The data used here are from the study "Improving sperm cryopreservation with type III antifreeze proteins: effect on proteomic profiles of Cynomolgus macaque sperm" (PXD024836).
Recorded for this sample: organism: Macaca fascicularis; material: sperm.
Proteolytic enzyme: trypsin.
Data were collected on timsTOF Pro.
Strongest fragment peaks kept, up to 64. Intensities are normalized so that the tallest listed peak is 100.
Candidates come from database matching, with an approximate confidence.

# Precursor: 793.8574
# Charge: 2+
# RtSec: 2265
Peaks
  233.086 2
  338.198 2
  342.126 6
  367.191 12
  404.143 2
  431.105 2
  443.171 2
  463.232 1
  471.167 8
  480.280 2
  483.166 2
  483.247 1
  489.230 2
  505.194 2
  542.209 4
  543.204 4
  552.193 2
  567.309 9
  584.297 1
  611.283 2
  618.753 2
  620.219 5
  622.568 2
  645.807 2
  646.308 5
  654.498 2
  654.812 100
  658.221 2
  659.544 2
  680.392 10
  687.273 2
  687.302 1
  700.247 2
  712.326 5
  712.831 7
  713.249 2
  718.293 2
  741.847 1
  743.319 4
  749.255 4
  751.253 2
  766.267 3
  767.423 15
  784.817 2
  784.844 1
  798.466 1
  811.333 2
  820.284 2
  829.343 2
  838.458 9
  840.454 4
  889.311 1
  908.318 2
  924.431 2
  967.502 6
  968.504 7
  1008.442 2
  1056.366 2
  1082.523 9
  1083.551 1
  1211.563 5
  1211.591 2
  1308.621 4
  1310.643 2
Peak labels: DPE internal 342.13, y3 367.19, PEDE internal 471.17, y4 480.28, b4 505.19, y5 567.31, b5 620.22, y12-H2O++ 645.81, y12-NH3++ 646.31, y12++ 654.81, y6 680.39, y13++ 712.33, y13++ iso1 712.83, b6 749.26, y7 767.42, precursor-H2O++ 784.84, b7 820.28, y8 838.46, b8-H2O 889.31, y9 967.50, y9 iso1 968.50, y10 1082.52, y11 1211.56, y12 1308.62
Candidates:
- YDPEDEASLSLYGK 0.99
Molecular formula: C70H103N15O27; Theoretical neutral mass: 1585.7148 Da; Precursor mass error: -9.2 ppm; Intensity explained: 75%; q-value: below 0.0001